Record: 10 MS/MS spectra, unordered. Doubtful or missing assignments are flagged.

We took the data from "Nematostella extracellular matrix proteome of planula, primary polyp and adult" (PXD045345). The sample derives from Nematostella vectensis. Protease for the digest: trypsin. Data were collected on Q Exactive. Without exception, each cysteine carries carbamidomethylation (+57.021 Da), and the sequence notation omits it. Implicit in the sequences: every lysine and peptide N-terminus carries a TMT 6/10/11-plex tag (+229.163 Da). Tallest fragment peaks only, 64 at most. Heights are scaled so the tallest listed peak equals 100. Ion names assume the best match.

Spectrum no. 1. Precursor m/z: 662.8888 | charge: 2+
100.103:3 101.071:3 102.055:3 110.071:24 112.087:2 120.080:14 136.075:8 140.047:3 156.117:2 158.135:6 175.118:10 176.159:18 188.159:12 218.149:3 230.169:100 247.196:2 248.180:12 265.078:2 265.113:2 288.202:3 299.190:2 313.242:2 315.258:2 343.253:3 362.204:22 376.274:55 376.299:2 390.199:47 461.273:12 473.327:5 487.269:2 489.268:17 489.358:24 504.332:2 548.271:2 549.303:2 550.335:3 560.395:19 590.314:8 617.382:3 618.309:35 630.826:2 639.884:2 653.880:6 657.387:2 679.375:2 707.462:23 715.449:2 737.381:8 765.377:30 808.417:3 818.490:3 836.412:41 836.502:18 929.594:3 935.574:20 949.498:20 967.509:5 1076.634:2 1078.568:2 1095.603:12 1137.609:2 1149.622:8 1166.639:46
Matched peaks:
| m/z | ion |
|---|---|
| 230.17 | tag ion |
| 376.27 | y1 |
| 390.20 | b1 |
| 836.41 | b5 |
| 618.31 | b3 |
| 765.38 | b4 |
| 489.36 | y2 |
| 707.46 | y4 |
| 362.20 | a1 |
| 935.57 | y6 |
| 949.50 | b6 |
| 560.40 | y3 |
| 836.50 | y5 |
| 489.27 | b2 |
| 120.08 | immonium F |
| 461.27 | a2 |
| 737.38 | a4 |
| 590.31 | a3 |
| 653.88 | precursor-H2O^2+ |
| 808.42 | a5 |
| 818.49 | y5-H2O |
| 102.06 | immonium E |
Likeliest peptide: CVEFALK
Est. probability: 99%
Could also be: none in contention
Error: +0.3 ppm
Explained intensity: 69%
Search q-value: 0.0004
Measured neutral mass: 1323.763 Da

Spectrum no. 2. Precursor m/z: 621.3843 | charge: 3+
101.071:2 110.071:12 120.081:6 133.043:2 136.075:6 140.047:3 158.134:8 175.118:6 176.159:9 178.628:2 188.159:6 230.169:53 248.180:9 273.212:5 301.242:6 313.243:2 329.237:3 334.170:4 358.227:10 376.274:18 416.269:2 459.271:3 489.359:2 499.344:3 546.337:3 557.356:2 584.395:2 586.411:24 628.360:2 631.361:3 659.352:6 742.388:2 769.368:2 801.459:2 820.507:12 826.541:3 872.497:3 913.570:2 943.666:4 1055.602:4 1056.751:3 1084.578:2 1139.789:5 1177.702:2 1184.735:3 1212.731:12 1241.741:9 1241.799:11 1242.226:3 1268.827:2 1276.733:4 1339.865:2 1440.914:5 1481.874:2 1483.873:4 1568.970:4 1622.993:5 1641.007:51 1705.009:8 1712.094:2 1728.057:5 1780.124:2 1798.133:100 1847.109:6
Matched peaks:
| m/z | ion |
|---|---|
| 230.17 | tag ion |
| 586.41 | y3 |
| 376.27 | y1 |
| 1212.73 | b7-CH4SO |
| 358.23 | b1 |
| 659.35 | b4 |
| 1440.91 | y9-CH4SO |
| 1139.79 | y6-CH4SO |
| 943.67 | y4 |
| 1276.73 | b7 |
| 631.36 | a4 |
| 459.27 | b2 |
| 1056.75 | y5 |
| 489.36 | y2 |
| 1268.83 | y7-CH4SO |
| 1339.87 | y8-CH4SO |
| 742.39 | b5-CH4SO |
| 101.07 | immonium Q |
Likeliest peptide: QTAEM(ox)LKPLK
Est. probability: 90%
Could also be: none in contention
Error: -0.3 ppm
Explained intensity: 32%
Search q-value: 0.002
Measured neutral mass: 1861.131 Da

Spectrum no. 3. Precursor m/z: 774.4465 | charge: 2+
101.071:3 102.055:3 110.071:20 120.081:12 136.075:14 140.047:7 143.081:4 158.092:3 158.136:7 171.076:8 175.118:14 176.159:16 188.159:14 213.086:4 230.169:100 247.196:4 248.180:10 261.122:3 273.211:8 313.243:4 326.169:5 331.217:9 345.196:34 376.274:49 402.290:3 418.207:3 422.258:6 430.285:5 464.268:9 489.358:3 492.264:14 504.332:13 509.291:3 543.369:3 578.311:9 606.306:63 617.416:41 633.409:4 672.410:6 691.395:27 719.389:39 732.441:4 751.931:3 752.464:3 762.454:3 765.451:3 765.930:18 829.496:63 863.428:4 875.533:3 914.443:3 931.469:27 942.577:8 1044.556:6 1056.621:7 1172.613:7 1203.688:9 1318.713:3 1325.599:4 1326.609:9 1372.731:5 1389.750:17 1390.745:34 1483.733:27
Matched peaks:
| m/z | ion |
|---|---|
| 230.17 | tag ion |
| 829.50 | y5 |
| 606.31 | b3 |
| 376.27 | y1 |
| 617.42 | y3 |
| 719.39 | b4 |
| 345.20 | b1 |
| 691.40 | a4 |
| 931.47 | b6 |
| 765.93 | precursor-NH3^2+ |
| 492.26 | b2 |
| 504.33 | y2 |
| 120.08 | immonium F |
| 578.31 | a3 |
| 1203.69 | y8 |
| 464.27 | a2 |
| 942.58 | y6 |
| 1056.62 | y7 |
| 1172.61 | b8 |
| 1044.56 | b7 |
| 326.17 | int. LPD |
| 732.44 | y4 |
| 213.09 | int. PD |
| 914.44 | b6-NH3 |
| 101.07 | immonium Q |
Likeliest peptide: DFNLPDLQK
Est. probability: 99%
Could also be: none in contention
Error: +1.5 ppm
Explained intensity: 66%
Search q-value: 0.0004
Measured neutral mass: 1546.878 Da

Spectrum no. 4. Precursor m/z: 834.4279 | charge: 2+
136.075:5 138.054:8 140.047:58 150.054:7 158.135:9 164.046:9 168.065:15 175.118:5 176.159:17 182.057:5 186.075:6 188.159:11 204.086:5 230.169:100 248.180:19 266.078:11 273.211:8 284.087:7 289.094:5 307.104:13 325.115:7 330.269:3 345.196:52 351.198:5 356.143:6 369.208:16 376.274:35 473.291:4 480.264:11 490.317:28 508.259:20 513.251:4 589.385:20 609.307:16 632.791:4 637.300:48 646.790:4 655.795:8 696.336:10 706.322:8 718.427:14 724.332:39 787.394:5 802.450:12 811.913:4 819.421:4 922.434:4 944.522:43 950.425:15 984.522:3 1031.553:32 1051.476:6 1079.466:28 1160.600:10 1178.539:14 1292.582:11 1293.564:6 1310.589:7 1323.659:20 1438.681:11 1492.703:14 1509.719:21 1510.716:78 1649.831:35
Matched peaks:
| m/z | ion |
|---|---|
| 230.17 | tag ion |
| 345.20 | b1 |
| 637.30 | b3 |
| 944.52 | y6 |
| 724.33 | b4 |
| 376.27 | y1 |
| 1031.55 | y7 |
| 490.32 | y2 |
| 1079.47 | b7 |
| 508.26 | b2 |
| 589.39 | y3 |
| 1323.66 | y9 |
| 609.31 | a3 |
| 950.43 | b6 |
| 1178.54 | b8 |
| 718.43 | y4 |
| 480.26 | a2 |
| 1292.58 | b9 |
| 696.34 | a4 |
| 1160.60 | y8 |
| 706.32 | b4-H2O |
| 1051.48 | a7 |
| 356.14 | int. PEE |
| 136.08 | immonium Y |
| 922.43 | a6 |
| 473.29 | y2-NH3 |
Likeliest peptide: DYESPEEVNK
Est. probability: 99%
Could also be: none in contention
Error: -2.6 ppm
Explained intensity: 56%
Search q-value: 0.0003
Measured neutral mass: 1666.841 Da

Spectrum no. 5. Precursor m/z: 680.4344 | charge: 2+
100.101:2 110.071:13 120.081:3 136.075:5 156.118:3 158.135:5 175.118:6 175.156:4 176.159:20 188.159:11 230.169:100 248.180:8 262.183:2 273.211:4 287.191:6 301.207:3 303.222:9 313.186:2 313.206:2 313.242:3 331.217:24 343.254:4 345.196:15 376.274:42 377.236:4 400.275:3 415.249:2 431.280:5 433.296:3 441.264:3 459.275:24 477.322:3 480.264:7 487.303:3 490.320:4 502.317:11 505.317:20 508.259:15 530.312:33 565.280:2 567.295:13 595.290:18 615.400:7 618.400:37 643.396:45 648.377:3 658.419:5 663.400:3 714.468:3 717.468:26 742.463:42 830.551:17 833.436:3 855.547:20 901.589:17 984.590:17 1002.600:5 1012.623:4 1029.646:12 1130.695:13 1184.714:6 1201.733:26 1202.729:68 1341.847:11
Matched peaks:
| m/z | ion |
|---|---|
| 230.17 | tag ion |
| 643.40 | b4 |
| 742.46 | b5 |
| 376.27 | y1 |
| 618.40 | y3 |
| 530.31 | b3 |
| 717.47 | y4 |
| 331.22 | b1 |
| 459.28 | b2 |
| 855.55 | b6 |
| 505.32 | y2 |
| 984.59 | b7 |
| 830.55 | y5 |
| 901.59 | y6 |
| 1029.65 | y7 |
| 502.32 | a3 |
| 303.22 | a1 |
| 615.40 | a4 |
| 431.28 | a2 |
| 1012.62 | y7-NH3 |
| 441.26 | b2-H2O |
| 714.47 | a5 |
| 487.30 | y2-H2O |
| 313.19 | int. QAL |
Likeliest peptide: TQALVLEK
Est. probability: 99%
Could also be: none in contention
Error: +0.3 ppm
Explained intensity: 61%
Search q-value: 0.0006
Measured neutral mass: 1358.854 Da

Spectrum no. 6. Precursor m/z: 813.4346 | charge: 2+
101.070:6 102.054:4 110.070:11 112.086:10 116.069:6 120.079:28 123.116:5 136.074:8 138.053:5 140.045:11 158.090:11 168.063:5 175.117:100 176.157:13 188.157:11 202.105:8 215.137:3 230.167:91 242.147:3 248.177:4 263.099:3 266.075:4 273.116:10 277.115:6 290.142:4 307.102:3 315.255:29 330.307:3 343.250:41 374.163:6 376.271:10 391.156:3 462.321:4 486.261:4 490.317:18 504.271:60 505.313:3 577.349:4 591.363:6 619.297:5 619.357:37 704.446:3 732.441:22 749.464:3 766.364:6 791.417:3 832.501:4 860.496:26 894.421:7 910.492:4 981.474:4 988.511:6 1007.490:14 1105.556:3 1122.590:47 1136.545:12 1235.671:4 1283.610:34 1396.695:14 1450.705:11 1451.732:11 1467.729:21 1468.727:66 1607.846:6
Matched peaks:
| m/z | ion |
|---|---|
| 175.12 | y1 |
| 230.17 | tag ion |
| 504.27 | y4 |
| 1122.59 | b7 |
| 343.25 | b1 |
| 619.36 | b3 |
| 1283.61 | y10 |
| 315.26 | a1 |
| 120.08 | immonium F |
| 860.50 | b5 |
| 732.44 | b4 |
| 490.32 | b2 |
| 1136.55 | y9 |
| 1451.73 | b10 |
| 158.09 | y1-NH3 |
| 112.09 | immonium R-NH3 |
| 273.12 | y2-NH3 |
| 894.42 | y7 |
| 374.16 | y3-NH3 |
| 766.36 | y6 |
| 591.36 | a3 |
| 277.12 | int. FE |
| 101.07 | immonium Q |
| 619.30 | y5 |
| 462.32 | a2 |
| 102.05 | immonium E |
| 290.14 | y2 |
| 832.50 | a5 |
| 1235.67 | b8 |
| 486.26 | y4-H2O |
| 242.15 | int. LQ |
| 263.10 | int. FD |
| 391.16 | int. QFD |
| 1105.56 | b7-NH3 |
| 704.45 | a4 |
| 215.14 | int. LT |
Likeliest peptide: LFELQFDLTDR
Est. probability: 99%
Could also be: none in contention
Error: -7.2 ppm
Explained intensity: 71%
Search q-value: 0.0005
Measured neutral mass: 1624.855 Da

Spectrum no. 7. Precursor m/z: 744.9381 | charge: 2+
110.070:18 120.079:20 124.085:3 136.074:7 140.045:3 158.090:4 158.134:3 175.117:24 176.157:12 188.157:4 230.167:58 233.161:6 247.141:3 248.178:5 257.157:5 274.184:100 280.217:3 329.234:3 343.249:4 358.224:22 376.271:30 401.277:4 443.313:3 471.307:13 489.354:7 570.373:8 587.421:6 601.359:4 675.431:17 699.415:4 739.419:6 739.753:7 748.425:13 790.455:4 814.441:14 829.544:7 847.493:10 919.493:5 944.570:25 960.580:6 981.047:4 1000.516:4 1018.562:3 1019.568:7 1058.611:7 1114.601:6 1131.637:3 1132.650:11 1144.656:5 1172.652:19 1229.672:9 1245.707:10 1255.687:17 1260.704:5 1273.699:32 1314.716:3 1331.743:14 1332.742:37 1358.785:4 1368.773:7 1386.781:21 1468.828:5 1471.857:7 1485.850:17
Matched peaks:
| m/z | ion |
|---|---|
| 230.17 | tag ion |
| 376.27 | y1 |
| 358.22 | b1 |
| 675.43 | y3 |
| 814.44 | b5 |
| 471.31 | b2 |
| 570.37 | b3 |
| 489.35 | y2 |
| 919.49 | y5 |
| 1000.52 | b6 |
| 790.46 | y4 |
| 699.42 | b4 |
| 1018.56 | y6 |
| 1131.64 | y7 |
| 443.31 | a2 |
Likeliest peptide: QLVEDWLK
Est. probability: 99%
Could also be: none in contention
Error: -9.2 ppm
Explained intensity: 26%
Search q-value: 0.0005
Measured neutral mass: 1487.862 Da

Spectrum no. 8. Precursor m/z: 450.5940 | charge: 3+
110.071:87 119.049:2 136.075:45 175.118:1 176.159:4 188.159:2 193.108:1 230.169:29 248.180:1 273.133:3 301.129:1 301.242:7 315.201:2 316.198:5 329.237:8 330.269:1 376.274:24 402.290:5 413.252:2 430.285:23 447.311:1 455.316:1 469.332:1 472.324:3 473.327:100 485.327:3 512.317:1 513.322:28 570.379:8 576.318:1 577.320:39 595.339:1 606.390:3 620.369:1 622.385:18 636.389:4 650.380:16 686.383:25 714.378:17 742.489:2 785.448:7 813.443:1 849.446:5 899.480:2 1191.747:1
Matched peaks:
| m/z | ion |
|---|---|
| 473.33 | y2 |
| 110.07 | immonium H |
| 136.08 | immonium Y |
| 577.32 | b3 |
| 230.17 | tag ion |
| 513.32 | b3-CH4SO |
| 686.38 | a4 |
| 376.27 | y1 |
| 430.29 | b2 |
| 714.38 | b4 |
| 650.38 | b4-CH4SO |
| 402.29 | a2 |
| 636.39 | y3 |
| 273.13 | int. HY-CO |
| 813.44 | b5-CH4SO |
| 301.13 | int. HY |
| 455.32 | y2-H2O |
Likeliest peptide: SIM(ox)HYPK
Est. probability: 99%
Could also be: none in contention
Error: +1.7 ppm
Explained intensity: 82%
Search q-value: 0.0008
Measured neutral mass: 1348.760 Da

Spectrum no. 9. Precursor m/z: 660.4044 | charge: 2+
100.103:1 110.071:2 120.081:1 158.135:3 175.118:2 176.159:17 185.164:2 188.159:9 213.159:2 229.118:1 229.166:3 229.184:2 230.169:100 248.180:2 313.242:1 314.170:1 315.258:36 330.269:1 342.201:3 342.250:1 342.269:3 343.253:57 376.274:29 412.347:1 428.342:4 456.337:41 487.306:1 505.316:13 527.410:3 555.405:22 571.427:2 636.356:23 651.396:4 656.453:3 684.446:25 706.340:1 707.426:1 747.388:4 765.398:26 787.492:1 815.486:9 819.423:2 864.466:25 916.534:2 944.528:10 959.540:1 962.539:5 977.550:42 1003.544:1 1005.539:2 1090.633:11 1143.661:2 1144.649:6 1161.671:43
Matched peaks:
| m/z | ion |
|---|---|
| 230.17 | tag ion |
| 343.25 | b1 |
| 977.55 | y6 |
| 456.34 | b2 |
| 315.26 | a1 |
| 376.27 | y1 |
| 765.40 | y4 |
| 684.45 | b4 |
| 864.47 | y5 |
| 636.36 | y3 |
| 555.41 | b3 |
| 505.32 | y2 |
| 944.53 | b6 |
| 815.49 | b5 |
| 428.34 | a2 |
| 747.39 | y4-H2O |
| 651.40 | precursor-H2O^2+ |
| 527.41 | a3 |
| 342.20 | int. LVE |
| 656.45 | a4 |
| 916.53 | a6 |
| 213.16 | int. LV |
| 185.16 | int. LV-CO |
| 487.31 | y2-H2O |
| 787.49 | a5 |
| 229.12 | int. VE |
| 959.54 | y6-H2O |
Likeliest peptide: ILVEMEK
Est. probability: 65%
Could also be: LLVEMEK (prob. 30%)
These differ only by I and L, which have the same mass.
Measured neutral mass: 1318.794 Da

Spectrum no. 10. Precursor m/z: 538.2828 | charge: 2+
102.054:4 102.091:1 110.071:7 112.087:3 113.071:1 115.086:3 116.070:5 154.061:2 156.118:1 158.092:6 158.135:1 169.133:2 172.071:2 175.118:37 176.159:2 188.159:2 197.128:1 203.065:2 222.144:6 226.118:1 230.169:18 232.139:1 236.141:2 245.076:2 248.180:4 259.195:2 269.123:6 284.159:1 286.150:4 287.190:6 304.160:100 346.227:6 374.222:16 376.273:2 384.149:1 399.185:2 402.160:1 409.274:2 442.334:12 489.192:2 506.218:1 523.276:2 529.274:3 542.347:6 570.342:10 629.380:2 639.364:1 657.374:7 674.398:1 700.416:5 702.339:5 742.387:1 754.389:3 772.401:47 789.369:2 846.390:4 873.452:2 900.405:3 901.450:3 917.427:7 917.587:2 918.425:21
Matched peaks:
| m/z | ion |
|---|---|
| 304.16 | y2 |
| 772.40 | b6 |
| 175.12 | y1 |
| 230.17 | tag ion |
| 374.22 | b2 |
| 570.34 | b4 |
| 657.37 | b5 |
| 346.23 | a2 |
| 158.09 | y1-NH3 |
| 542.35 | a4 |
| 287.19 | b1 |
| 702.34 | y6 |
| 102.05 | immonium E |
| 286.15 | y2-H2O |
| 112.09 | immonium R-NH3 |
| 901.45 | b7 |
| 529.27 | precursor-H2O^2+ |
| 754.39 | b6-H2O |
| 489.19 | y4-NH3 |
| 259.20 | a1 |
| 629.38 | a5 |
| 873.45 | a7 |
| 399.19 | int. PVSD |
| 203.07 | int. SD |
| 789.37 | y7 |
| 169.13 | int. PV-CO |
| 245.08 | int. DE |
| 197.13 | int. PV |
| 506.22 | y4 |
| 402.16 | y3-NH3 |
| 284.16 | int. SPV |
| 639.36 | b5-H2O |
Likeliest peptide: GSPVSDER
Est. probability: 99%
Could also be: none in contention
Error: +0.2 ppm
Explained intensity: 74%
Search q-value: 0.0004
Measured neutral mass: 1074.551 Da